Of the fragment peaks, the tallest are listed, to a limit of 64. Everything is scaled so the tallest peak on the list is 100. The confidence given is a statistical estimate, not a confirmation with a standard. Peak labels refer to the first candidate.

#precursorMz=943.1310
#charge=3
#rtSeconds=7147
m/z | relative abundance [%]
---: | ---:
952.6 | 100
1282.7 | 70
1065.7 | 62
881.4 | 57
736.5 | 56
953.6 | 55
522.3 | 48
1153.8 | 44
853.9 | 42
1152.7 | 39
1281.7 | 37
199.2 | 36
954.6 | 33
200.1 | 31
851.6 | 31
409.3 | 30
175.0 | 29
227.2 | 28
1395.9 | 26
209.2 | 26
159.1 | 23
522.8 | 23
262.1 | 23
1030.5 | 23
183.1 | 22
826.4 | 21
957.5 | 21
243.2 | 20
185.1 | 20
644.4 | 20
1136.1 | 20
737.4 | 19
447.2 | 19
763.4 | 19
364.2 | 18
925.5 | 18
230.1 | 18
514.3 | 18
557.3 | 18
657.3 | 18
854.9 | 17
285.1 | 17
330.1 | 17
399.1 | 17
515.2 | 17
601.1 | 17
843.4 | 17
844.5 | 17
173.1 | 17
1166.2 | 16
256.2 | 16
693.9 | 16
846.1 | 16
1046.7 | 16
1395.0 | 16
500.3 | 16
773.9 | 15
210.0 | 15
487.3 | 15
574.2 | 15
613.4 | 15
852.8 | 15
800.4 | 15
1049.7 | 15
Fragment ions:
952.6: y8
1065.7: y9
736.5: y6
953.6: y8 13C
522.3: y4
1153.8: b20²⁺
1152.7: y10
1281.7: y11
851.6: y7
409.3: y3
175.0: y1
159.1: imm W
262.1: y2
183.1: b2-NH3
826.4: b7-NH3
957.5: b8
737.4: y6 13C
843.4: b7
1046.7: b18²⁺
1395.0: y12
773.9: b13²⁺
613.4: b5-NH3
852.8: y7 13C
Possible identities: {"AQWDENVNSFEIIESLTDTLLFSR": 0.99}
Modified residues: none; Chemical formula: C126H191N31O43; Calculated mass: 2826.3712 Da; Mass error: -0.0 ppm; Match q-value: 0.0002; Observed mass: 2826.371 Da

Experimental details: Digestion of the proteins employed trypsin. The data were collected using HCD fragmentation. Expect fragment mass errors of up to 0.5 m/z.